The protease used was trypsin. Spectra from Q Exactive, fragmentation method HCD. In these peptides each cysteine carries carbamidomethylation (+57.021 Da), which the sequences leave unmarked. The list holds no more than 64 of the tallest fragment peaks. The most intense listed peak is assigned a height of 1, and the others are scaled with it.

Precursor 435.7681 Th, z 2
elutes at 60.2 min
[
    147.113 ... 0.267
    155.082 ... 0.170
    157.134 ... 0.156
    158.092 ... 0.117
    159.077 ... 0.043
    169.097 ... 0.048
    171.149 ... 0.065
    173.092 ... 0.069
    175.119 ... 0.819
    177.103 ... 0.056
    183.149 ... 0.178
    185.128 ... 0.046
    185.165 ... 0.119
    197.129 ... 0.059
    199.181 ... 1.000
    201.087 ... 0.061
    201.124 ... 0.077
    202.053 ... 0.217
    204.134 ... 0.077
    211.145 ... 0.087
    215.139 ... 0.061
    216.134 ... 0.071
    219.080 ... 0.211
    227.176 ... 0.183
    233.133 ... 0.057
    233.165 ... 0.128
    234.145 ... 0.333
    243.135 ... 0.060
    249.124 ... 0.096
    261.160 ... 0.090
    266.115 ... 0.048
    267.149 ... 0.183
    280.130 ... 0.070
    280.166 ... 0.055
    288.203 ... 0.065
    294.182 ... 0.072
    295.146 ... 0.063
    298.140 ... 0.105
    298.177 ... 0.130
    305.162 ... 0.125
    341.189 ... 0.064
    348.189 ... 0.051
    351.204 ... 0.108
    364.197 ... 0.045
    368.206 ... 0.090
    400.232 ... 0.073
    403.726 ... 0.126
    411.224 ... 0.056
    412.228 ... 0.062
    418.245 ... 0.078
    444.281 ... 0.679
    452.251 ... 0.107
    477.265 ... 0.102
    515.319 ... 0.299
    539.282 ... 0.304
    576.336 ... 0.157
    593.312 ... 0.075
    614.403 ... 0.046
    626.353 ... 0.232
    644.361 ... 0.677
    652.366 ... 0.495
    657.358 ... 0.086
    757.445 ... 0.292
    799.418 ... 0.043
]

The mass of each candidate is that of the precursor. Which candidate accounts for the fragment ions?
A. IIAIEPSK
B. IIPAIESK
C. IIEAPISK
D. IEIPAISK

C. Count the b and y ions that match: 5 for A, 5 for B, 7 for C and 5 for D.

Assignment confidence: almost certain
Fragment matches: a2 at 199.18, y4 at 444.28, y6 at 644.36, y2 at 234.15, y5 at 515.32, y7 at 757.45, y1 at 147.11, y6-H2O at 626.35, b2 at 227.18, internal PIS at 298.18, internal EAP at 298.14, y2-H2O at 216.13, internal EAP-H2O at 280.13, internal IEAP at 411.22, internal PIS-H2O at 280.17